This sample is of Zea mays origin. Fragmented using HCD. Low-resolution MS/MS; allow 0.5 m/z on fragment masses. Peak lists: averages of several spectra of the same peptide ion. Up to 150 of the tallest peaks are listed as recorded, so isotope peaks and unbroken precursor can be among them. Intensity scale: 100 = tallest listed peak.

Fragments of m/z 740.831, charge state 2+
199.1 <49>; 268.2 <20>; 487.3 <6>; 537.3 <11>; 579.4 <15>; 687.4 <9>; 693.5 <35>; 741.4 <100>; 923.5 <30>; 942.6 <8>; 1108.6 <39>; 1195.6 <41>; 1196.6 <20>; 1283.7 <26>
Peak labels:
199.1	b2
268.2	b3-18
693.5	y7
1108.6	y10
1195.6	y11
1196.6	y11 isotope
Proposed peptides: {"TPSSWNDDTSTAAK": "90%"}
Matched intensity: 50%; Bond coverage: 4 of 13